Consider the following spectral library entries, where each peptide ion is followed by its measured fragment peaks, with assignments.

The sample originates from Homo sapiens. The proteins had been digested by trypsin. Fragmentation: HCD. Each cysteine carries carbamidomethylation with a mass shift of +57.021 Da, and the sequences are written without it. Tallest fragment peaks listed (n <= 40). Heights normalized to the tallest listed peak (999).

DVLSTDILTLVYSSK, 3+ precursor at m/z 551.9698
102.056[96];
110.072[78];
120.082[199];
129.103[144] <y1-H2O>;
130.087[95] <y1-NH3>;
136.076[185] <immonium Y>;
142.087[90];
147.113[168] <y1>;
159.092[80];
171.113[91];
175.120[77];
187.108[999] <a2>;
187.145[177] <int. LT-CO>;
197.130[79] <int. LT-H2O>;
199.108[112];
201.124[211] <int. LS>;
215.103[358] <b2>;
215.140[175] <int. LT>;
217.083[86] <int. TD>;
223.108[76];
227.103[141];
229.119[83] <int. DI>;
234.146[145] <y2>;
286.104[78] <int. STD-H2O>;
304.115[108] <int. STD>;
321.178[228] <y3>;
328.188[120] <b3>;
340.188[136] <y6-NH3^2>;
417.199[184] <int. LSTD>;
443.767[143];
484.242[359] <y4>;
575.341[79];
583.311[388] <y5>;
631.292[103] <b6>;
654.326[86];
696.395[221] <y6>;
789.477[89];
797.443[356] <y7>;
886.526[173];
910.526[149] <y8>
Chance of being right: 99%

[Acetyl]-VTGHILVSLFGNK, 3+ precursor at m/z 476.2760
110.071[393] <immonium H>;
114.091[678] <a1>;
120.081[592] <immonium F>;
129.102[399] <y1-H2O>;
130.086[94] <y1-NH3>;
136.076[126];
147.113[188] <y1>;
159.092[81];
167.092[97] <int. GH-CO>;
173.129[151] <int. SL-CO>;
185.165[105];
195.088[132] <int. GH>;
201.124[162] <int. SL>;
205.114[86];
215.140[123] <a2>;
219.112[134] <b4^2>;
226.118[96];
244.131[91] <y2-NH3>;
261.156[223] <y2>;
275.653[256] <b5^2>;
296.134[166] <int. TGH>;
300.193[90] <int. LVS>;
318.174[327] <y3>;
332.195[244] <b6^2>;
409.221[365] <a4>;
437.214[999] <b4>;
465.245[569] <y4>;
522.302[188] <a5>;
550.297[572] <b5>;
564.332[90] <y10^2>;
578.338[150] <y5>;
643.365[154] <y12^2>;
663.385[212] <b6>;
665.362[591] <y6>;
723.330[76];
764.433[460] <y7>;
831.483[98] <b8-H2O>;
849.491[85] <b8>;
877.510[249] <y8>;
990.607[76] <y9>
Chance of being right: 99%